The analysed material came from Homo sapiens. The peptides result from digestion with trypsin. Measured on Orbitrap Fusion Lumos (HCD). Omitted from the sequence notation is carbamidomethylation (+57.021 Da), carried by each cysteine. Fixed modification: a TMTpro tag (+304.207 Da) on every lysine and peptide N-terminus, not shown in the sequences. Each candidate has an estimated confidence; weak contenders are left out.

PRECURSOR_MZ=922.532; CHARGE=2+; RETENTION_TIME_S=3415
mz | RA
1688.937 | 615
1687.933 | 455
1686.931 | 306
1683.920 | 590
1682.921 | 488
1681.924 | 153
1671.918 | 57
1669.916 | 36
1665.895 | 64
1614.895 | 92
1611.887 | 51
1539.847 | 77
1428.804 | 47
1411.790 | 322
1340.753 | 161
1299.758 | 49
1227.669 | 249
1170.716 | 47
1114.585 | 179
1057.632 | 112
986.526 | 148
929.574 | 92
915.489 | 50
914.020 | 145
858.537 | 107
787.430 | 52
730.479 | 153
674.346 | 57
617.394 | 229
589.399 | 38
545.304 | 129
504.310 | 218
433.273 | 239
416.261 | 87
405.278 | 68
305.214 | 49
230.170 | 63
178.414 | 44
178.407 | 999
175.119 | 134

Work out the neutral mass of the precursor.
1843.049 Da, which is the difference m/z − 1.00728 multiplied by 2.

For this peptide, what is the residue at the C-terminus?
It is arginine (R).

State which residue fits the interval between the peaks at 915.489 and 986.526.
Gap 71.037: alanine (A), residue mass 71.037.

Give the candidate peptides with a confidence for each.
QALLQAQLEEQLR
Conf.: firm

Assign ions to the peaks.
y1: 175.12
cleaved tag: 305.21
a1: 405.28
y3: 416.26
b1: 433.27
b2: 504.31
y4: 545.30
a3: 589.40
b3: 617.39
y5: 674.35
b4: 730.48
y6: 787.43
b5: 858.54
precursor-NH3²⁺: 914.02
y7: 915.49
b6: 929.57
y8: 986.53
b7: 1057.63
y9: 1114.59
b8: 1170.72
y10: 1227.67
b9: 1299.76
y11: 1340.75
y12: 1411.79
b10: 1428.80

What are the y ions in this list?
y1, y3, y4, y5, y6, y7, y8, y9, y10, y11 and y12.

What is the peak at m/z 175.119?
m/z 175.119 = y1; the last residue (R), charge 1+.